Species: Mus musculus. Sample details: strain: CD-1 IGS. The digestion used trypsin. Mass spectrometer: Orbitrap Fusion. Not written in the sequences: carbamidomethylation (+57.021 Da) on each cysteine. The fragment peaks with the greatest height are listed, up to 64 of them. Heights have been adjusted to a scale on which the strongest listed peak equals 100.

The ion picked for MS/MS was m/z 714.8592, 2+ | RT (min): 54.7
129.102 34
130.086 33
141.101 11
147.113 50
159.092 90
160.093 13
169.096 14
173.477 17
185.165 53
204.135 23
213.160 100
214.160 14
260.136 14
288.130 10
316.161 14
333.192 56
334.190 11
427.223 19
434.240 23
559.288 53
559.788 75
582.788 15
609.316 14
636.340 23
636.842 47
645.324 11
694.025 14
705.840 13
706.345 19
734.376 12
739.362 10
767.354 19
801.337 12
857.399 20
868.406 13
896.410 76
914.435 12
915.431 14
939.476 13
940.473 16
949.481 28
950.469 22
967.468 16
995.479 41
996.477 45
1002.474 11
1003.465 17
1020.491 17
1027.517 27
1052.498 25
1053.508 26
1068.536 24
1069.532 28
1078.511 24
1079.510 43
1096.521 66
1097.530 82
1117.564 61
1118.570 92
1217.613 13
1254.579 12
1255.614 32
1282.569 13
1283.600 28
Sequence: [Formyl]-ELRPNEEVTWK (confidence 80%)
Precursor neutral mass: 1427.704 Da
Ion assignments:
  129.10 y1-H2O
  130.09 y1-NH3
  147.11 y1
  159.09 imm(W)
  160.09 imm(W) M+1
  333.19 y2
  434.24 y3
  636.34 y10^2
  645.32 y5-NH3
  706.35 precursor-NH3^2
  896.41 b7
  995.48 b8
  996.48 b8 M+1
  1068.54 a9
  1069.53 a9 M+1
  1078.51 b9-H2O
  1079.51 b9-NH3
  1096.52 b9
  1097.53 b9 M+1